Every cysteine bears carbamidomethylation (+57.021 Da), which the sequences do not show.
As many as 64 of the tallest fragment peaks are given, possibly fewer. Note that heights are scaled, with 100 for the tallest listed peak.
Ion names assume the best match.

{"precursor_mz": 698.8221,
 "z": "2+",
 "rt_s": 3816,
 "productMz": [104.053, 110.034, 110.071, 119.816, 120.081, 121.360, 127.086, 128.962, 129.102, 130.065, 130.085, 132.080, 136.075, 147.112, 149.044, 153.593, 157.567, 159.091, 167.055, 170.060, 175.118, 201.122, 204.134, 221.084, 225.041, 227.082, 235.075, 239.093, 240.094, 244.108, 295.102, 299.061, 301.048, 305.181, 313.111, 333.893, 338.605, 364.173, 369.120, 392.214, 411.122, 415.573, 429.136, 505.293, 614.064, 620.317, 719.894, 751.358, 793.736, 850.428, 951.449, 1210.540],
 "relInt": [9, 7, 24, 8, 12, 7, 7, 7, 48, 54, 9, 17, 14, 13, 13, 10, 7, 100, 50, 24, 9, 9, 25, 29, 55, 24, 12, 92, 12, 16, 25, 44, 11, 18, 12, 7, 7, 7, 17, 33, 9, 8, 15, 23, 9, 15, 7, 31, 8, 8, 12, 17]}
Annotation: 147.11 -> y1; 204.13 -> y2; 305.18 -> y3; 392.21 -> y4; 505.29 -> y5; 620.32 -> y6; 751.36 -> y7; 850.43 -> y8; 1210.54 -> y12; 244.11 -> b2; 129.10 -> y1-H2O; 130.09 -> y1-NH3; 104.05 -> M immonium; 159.09 -> W immonium
Candidates: {"WGSDTVMDLSTGK": 0.99}
Modifications: none; Molecular formula: C59H93N15O22S; Monoisotopic mass: 1395.6340 Da; Mass error: -3.1 ppm; Protein's organism: Nitrospira moscoviensis; Observed mass: 1395.630 Da

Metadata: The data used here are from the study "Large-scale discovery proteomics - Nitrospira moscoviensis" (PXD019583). Source species: Nitrospira moscoviensis. Deep discovery proteomics of the nitrite-oxidizing bacterium Nitrospira moscoviensis grown on nitrite in a membrane bioreactor, to confirm expression of a genome-scale metabolic model. A soluble/whole-cell protein digest was split into 8 high pH reversed-phase fractions, and a membrane protein fraction was digested with five protease schemes; each was injected in duplicate. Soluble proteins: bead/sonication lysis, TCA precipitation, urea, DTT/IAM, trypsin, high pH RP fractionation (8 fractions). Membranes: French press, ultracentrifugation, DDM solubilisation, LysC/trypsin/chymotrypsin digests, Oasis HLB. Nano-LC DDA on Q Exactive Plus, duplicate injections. Sample conditions: run type: fraction series; strain: M-1; genome: NZ_CP011801.1; material: cells; medium: NOB mineral salts medium with nitrite; setting: membrane bioreactor, steady state; extract: soluble protein fraction, high pH reversed-phase fractionated; fraction: high pH fraction 8. Proteolysis: trypsin.